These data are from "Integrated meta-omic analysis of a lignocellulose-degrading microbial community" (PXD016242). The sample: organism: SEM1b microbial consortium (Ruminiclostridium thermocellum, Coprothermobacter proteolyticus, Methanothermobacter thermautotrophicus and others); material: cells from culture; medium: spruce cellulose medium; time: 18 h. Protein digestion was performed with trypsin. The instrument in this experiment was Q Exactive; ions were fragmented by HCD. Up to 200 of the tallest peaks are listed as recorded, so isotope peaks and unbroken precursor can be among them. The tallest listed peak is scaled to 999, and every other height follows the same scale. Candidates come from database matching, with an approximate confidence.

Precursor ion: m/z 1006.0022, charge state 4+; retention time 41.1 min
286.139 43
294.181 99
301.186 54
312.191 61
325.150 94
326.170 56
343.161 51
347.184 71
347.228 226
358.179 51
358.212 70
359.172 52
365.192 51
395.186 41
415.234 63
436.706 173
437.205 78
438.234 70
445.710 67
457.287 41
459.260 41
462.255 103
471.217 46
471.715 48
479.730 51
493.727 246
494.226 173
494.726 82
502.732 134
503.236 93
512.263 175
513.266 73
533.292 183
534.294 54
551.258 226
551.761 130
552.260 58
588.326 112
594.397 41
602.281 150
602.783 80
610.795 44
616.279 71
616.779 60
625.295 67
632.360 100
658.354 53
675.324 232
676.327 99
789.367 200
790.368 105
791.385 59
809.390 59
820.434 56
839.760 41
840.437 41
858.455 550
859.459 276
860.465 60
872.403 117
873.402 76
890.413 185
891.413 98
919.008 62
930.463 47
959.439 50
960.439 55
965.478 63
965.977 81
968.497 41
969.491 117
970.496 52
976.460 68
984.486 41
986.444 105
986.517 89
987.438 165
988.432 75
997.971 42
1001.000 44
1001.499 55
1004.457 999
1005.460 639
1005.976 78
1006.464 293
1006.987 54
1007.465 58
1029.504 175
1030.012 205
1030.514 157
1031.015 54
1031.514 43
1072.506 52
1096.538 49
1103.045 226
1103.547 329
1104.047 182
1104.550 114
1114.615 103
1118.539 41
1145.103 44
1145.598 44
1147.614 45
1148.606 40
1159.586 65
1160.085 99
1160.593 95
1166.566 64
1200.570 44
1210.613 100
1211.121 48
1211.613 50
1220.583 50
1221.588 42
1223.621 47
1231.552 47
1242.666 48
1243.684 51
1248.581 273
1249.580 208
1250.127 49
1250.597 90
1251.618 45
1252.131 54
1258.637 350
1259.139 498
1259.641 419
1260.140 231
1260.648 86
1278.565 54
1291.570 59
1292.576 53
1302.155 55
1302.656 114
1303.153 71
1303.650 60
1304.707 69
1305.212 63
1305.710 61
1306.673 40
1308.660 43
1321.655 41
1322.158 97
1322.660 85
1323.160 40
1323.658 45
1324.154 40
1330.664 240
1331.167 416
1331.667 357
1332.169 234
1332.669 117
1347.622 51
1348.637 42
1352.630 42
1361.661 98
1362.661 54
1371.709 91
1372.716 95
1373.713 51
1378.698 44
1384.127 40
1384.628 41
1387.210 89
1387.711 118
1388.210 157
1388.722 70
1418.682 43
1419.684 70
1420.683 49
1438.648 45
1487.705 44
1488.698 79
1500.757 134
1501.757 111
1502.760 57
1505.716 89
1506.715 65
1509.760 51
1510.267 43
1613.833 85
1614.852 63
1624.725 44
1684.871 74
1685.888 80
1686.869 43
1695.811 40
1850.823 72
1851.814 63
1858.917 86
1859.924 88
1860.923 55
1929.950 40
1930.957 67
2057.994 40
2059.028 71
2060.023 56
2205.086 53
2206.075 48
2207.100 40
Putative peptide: HLNFYNTNPFIGSPTIFGAAC(pam)ALEEQKQPEVADSIK
Assignment confidence: 0.90
Chemical formula: C181H274N46O56S; Calculated mass: 4019.9728 Da; Mass error: +1.7 ppm; Share of listed intensity explained: 70%; Bond coverage: 29 of 35; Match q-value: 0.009; Neutral mass: 4019.980 Da
Marked peaks: int(SPT) 286.139 | int(PTI-H2O) 294.181 | int(PTI) 312.191 | int(PEV) 326.170 | int(GSPT) 343.161 | b3-H2O 347.184 | y3 347.228 | int(PFI) 358.212 | int(NPF) 359.172 | b3 365.192 | b6(2+) 395.186 | int(PFIG) 415.234 | b7-H2O(2+) 436.706 | b7-H2O(2+) M+1 437.205 | b7(2+) 445.710 | int(PTIF) 459.260 | y4 462.255 | b8-H2O(2+) 493.727 | b8-H2O(2+) M+1 494.226 | b8-H2O(2+) M+2 494.726 | b8(2+) 502.732 | b8(2+) M+1 503.236 | b4 512.263 | b4 M+1 513.266 | y5 533.292 | y5 M+1 534.294 | b9(2+) 551.258 | b9(2+) M+1 551.761 | b9(2+) M+2 552.260 | b10-NH3(2+) 616.279 | b10-NH3(2+) M+1 616.779 | y6 632.360 | b5 675.324 | b5 M+1 676.327 | b6 789.367 | b6 M+1 790.368 | y8-H2O 840.437 | y8 858.455 | y8 M+1 859.459 | y8 M+2 860.465 | b7-H2O 872.403 | b7-H2O M+1 873.402 | b7 890.413 | b7 M+1 891.413 | y17(2+) 965.478 | y17(2+) M+1 965.977 | y9-H2O 968.497 | y9-NH3 969.491 | y9-NH3 M+1 970.496 | b8-H2O 986.444 | y9 986.517 | b8-NH3 987.438 | b8-NH3 M+1 988.432 | y18(2+) 1001.000 | y18(2+) M+1 1001.499 | y19(2+) 1029.504 | y19(2+) M+1 1030.012 | y19(2+) M+2 1030.514 | y19(2+) M+3 1031.015 | y20(2+) 1103.045 | y20(2+) M+1 1103.547 | y20(2+) M+2 1104.047 | y20(2+) M+3 1104.550 | y10 1114.615 | y21(2+) 1159.586 | y21(2+) M+1 1160.085 | y21(2+) M+2 1160.593 | a10 1220.583 | a10 M+1 1221.588 | b10-NH3 1231.552 | y11 1242.666 | b10 1248.581 | b10 M+1 1249.580 | y23-NH3(2+) 1250.127 | y23(2+) 1258.637 | y23(2+) M+1 1259.139 | y23(2+) M+2 1259.641 | y23(2+) M+3 1260.140 | y24(2+) 1302.155 | y24(2+) M+1 1302.656 | y24(2+) M+2 1303.153 | y24(2+) M+3 1303.650 | y25-H2O(2+) 1321.655 | y25-NH3(2+) 1322.158 | y25-NH3(2+) M+1 1322.660 | y25-NH3(2+) M+2 1323.160 | y25-NH3(2+) M+3 1323.658 | y25(2+) 1330.664 | y25(2+) M+1 1331.167 | y25(2+) M+2 1331.667 | y25(2+) M+3 1332.169 | b11 1361.661 | b11 M+1 1362.661 | y12 1371.709 | y12 M+1 1372.716 | y12 M+2 1373.713 | y26-NH3(2+) 1378.698 | y26(2+) 1387.210 | y26(2+) M+1 1387.711 | y26(2+) M+2 1388.210 | y26(2+) M+3 1388.722 | b12 1418.682 | b12 M+1 1419.684 | b12 M+2 1420.683 | b13-H2O 1487.705 | b13-NH3 1488.698 | y13 1500.757 | y13 M+1 1501.757 | y13 M+2 1502.760 | b13 1505.716 | b13 M+1 1506.715 | y14 1613.833 | y15 1684.871 | y15 M+1 1685.888 | y16 1858.917 | y16 M+1 1859.924 | y16 M+2 1860.923 | y17 1929.950 | y17 M+1 1930.957 | y20 2205.086 | y20 M+1 2206.075